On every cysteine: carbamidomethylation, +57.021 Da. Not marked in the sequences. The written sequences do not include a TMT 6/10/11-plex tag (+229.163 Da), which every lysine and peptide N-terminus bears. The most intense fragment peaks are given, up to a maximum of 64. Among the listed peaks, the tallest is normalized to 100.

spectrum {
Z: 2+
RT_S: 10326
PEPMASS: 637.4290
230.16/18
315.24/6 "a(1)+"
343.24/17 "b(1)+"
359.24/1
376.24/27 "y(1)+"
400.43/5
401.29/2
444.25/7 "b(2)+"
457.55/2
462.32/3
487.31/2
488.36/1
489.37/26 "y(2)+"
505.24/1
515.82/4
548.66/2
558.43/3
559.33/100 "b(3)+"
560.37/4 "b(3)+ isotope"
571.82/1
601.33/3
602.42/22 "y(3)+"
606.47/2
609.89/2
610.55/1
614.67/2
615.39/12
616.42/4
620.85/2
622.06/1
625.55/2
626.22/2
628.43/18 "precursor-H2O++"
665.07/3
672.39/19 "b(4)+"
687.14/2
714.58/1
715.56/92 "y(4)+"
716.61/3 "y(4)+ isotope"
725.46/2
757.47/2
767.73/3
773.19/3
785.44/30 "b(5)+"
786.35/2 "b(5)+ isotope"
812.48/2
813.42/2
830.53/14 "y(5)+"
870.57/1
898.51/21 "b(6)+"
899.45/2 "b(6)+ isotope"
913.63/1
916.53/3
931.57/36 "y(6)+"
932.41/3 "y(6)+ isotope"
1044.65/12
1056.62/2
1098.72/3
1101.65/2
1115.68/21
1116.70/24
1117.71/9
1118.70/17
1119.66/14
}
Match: LTDLLIK
Certainty: 55%
Lower-ranked matches: LTDLLLK - 35%; LTDILLK - 5%
Neutral mass: 1272.843 Da

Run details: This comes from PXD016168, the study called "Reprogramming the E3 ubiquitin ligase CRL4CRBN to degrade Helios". Sample source (organism): Homo sapiens. The protease here was trypsin. Fragment spectra were generated by CID and measured on Orbitrap Fusion Lumos. Fragments were measured at unit resolution, so match them within 0.5 m/z.